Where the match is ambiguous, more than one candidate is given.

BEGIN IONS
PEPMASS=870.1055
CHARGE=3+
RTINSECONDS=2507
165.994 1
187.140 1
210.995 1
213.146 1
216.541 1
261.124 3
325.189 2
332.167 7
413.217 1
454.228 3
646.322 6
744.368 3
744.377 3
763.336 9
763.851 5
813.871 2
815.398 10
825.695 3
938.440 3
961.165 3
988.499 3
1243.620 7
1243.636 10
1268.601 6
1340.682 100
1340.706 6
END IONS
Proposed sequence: M[+15.9949]LAPSEVAPINEPPSATQITQNQR
Certainty: 90%
Elemental formula: C110H182N32O39S
Precursor error: -0.6 ppm
Cleavages seen: 8 of 23
Species: Drosophila melanogaster
Precursor neutral mass: 2607.295 Da
Fragment assignments:
646.322: y5
988.499: y8
1243.636: y11
1340.682: y12
261.124: b2
332.167: b3
744.368: b7
815.398: b8
1268.601: b12
454.228: internal PINE

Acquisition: The biological material was derived from Drosophila melanogaster. Recorded for this sample: strain: S2 cells; material: nuclear extract; extract: immunoprecipitation eluate. The proteins underwent trypsin digestion. Measured on Orbitrap Fusion Lumos.